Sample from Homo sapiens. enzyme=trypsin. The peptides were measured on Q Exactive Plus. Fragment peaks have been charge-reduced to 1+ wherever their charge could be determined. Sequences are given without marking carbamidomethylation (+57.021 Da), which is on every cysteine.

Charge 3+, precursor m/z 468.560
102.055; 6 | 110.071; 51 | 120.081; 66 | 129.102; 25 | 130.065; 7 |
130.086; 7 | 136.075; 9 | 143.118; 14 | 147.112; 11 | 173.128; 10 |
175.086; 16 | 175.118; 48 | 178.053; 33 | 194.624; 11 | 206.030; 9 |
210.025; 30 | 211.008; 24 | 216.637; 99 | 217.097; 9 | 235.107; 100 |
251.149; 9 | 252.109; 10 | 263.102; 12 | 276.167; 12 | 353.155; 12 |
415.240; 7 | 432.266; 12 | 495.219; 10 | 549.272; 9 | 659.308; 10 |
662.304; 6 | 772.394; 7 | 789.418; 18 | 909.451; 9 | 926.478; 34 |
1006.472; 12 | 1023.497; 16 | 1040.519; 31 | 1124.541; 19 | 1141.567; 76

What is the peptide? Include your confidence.
DFTNHLEDTRR (confidence 99%)

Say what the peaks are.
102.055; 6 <immonium E> | 110.071; 51 <immonium H> | 120.081; 66 <immonium F> | 129.102; 25 <unassigned> | 130.065; 7 <unassigned> |
130.086; 7 <unassigned> | 136.075; 9 <unassigned> | 143.118; 14 <unassigned> | 147.112; 11 <unassigned> | 173.128; 10 <unassigned> |
175.086; 16 <unassigned> | 175.118; 48 <y1> | 178.053; 33 <unassigned> | 194.624; 11 <unassigned> | 206.030; 9 <unassigned> |
210.025; 30 <unassigned> | 211.008; 24 <unassigned> | 216.637; 99 <y3 2+> | 217.097; 9 <unassigned> | 235.107; 100 <a2> |
251.149; 9 <internal-HL> | 252.109; 10 <internal-NH> | 263.102; 12 <b2> | 276.167; 12 <unassigned> | 353.155; 12 <internal-TNH> |
415.240; 7 <y3-NH3> | 432.266; 12 <y3> | 495.219; 10 <internal-HLED> | 549.272; 9 <unassigned> | 659.308; 10 <y5-NH3> |
662.304; 6 <unassigned> | 772.394; 7 <y6-NH3> | 789.418; 18 <y6> | 909.451; 9 <y7-NH3> | 926.478; 34 <y7> |
1006.472; 12 <unassigned> | 1023.497; 16 <y8-NH3> | 1040.519; 31 <y8> | 1124.541; 19 <y9-NH3> | 1141.567; 76 <y9>

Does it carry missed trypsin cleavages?
1 (after R10).

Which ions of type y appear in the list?
y1, y3, y6, y7, y8 and y9.